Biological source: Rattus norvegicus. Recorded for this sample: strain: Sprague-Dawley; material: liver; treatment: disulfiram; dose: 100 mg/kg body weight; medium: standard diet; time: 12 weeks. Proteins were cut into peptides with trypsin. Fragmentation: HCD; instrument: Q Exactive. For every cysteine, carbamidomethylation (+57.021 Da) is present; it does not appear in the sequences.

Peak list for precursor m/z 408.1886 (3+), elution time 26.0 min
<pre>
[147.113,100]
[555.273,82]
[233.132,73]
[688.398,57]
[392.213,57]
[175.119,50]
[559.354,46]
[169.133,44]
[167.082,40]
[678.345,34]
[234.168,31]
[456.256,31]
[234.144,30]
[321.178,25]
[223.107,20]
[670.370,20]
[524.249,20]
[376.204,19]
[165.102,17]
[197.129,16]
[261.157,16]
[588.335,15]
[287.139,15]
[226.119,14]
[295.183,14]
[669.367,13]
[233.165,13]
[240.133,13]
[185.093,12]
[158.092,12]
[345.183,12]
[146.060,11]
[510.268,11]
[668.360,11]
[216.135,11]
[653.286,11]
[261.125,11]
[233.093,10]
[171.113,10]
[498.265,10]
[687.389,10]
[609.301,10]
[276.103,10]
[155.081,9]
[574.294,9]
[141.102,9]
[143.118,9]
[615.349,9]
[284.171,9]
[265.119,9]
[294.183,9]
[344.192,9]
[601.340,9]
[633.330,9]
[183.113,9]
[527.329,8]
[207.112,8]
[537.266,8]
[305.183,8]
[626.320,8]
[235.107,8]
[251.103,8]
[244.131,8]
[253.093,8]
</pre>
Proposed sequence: M(ox)QASYQDHVK
How sure: 90%
PTMs: oxidation on M1; Formula: C51H79N15O18S; Precursor error: -0.7 ppm; Share of listed intensity explained: 11%; Bond coverage: 4 of 9; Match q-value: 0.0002; Source protein: Ribosome-binding protein 1 (Rrbp1, F1M853); Organism: Rattus norvegicus; Residues the ladder does not order: M1-Q2, A3-Y5, D7-V9
Annotation:
<pre>
[147.113,100] = y1+
[555.273,82] = n/a
[233.132,73] = n/a
[688.398,57] = n/a
[392.213,57] = n/a
[175.119,50] = n/a
[559.354,46] = n/a
[169.133,44] = n/a
[167.082,40] = n/a
[678.345,34] = n/a
[234.168,31] = n/a
[456.256,31] = n/a
[234.144,30] = n/a
[321.178,25] = n/a
[223.107,20] = n/a
[670.370,20] = n/a
[524.249,20] = n/a
[376.204,19] = n/a
[165.102,17] = n/a
[197.129,16] = n/a
[261.157,16] = n/a
[588.335,15] = n/a
[287.139,15] = n/a
[226.119,14] = n/a
[295.183,14] = n/a
[669.367,13] = n/a
[233.165,13] = n/a
[240.133,13] = n/a
[185.093,12] = n/a
[158.092,12] = n/a
[345.183,12] = n/a
[146.060,11] = n/a
[510.268,11] = n/a
[668.360,11] = n/a
[216.135,11] = n/a
[653.286,11] = n/a
[261.125,11] = n/a
[233.093,10] = n/a
[171.113,10] = n/a
[498.265,10] = y4+
[687.389,10] = n/a
[609.301,10] = y5-NH3+
[276.103,10] = b2+
[155.081,9] = n/a
[574.294,9] = n/a
[141.102,9] = n/a
[143.118,9] = n/a
[615.349,9] = n/a
[284.171,9] = n/a
[265.119,9] = n/a
[294.183,9] = n/a
[344.192,9] = n/a
[601.340,9] = n/a
[633.330,9] = n/a
[183.113,9] = n/a
[527.329,8] = n/a
[207.112,8] = n/a
[537.266,8] = n/a
[305.183,8] = n/a
[626.320,8] = y5+
[235.107,8] = n/a
[251.103,8] = n/a
[244.131,8] = n/a
[253.093,8] = n/a
</pre>